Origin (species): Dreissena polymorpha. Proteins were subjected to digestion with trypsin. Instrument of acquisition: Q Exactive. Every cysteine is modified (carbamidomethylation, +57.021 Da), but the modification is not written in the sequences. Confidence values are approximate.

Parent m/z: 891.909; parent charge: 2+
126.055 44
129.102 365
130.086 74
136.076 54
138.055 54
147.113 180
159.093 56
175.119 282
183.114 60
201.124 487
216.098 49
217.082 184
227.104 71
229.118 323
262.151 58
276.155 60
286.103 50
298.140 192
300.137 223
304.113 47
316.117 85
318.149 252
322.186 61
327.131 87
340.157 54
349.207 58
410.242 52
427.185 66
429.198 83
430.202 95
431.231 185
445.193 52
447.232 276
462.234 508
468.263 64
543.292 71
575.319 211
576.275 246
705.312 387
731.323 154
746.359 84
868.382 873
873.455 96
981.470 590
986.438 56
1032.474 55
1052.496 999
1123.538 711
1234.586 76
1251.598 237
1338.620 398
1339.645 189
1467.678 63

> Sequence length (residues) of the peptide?
A total of 16 residues.

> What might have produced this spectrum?
- DLSESQAALYEEGQSR (99%)

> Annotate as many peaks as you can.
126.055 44 ?
129.102 365 ?
130.086 74 ?
136.076 54 immonium Y
138.055 54 ?
147.113 180 ?
159.093 56 ?
175.119 282 y(1)
183.114 60 ?
201.124 487 a(2)
216.098 49 int. SQ
217.082 184 int. SE
227.104 71 ?
229.118 323 b(2)
262.151 58 y(2)
276.155 60 ?
286.103 50 int. SES-H2O
298.140 192 b(3)-H2O
300.137 223 ?
304.113 47 int. SES
316.117 85 int. EEG
318.149 252 ?
322.186 61 ?
327.131 87 ?
340.157 54 ?
349.207 58 ?
410.242 52 ?
427.185 66 b(4)-H2O
429.198 83 ?
430.202 95 y(4)-NH3
431.231 185 ?
445.193 52 b(4)
447.232 276 y(4)
462.234 508 ?
468.263 64 ?
543.292 71 ?
575.319 211 ?
576.275 246 y(5)
705.312 387 y(6)
731.323 154 b(7)
746.359 84 ?
868.382 873 y(7)
873.455 96 ?
981.470 590 y(8)
986.438 56 ?
1032.474 55 ?
1052.496 999 y(9)
1123.538 711 y(10)
1234.586 76 y(11)-NH3
1251.598 237 y(11)
1338.620 398 y(12)
1339.645 189 ?
1467.678 63 y(13)

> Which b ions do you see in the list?
b2, b4 and b7.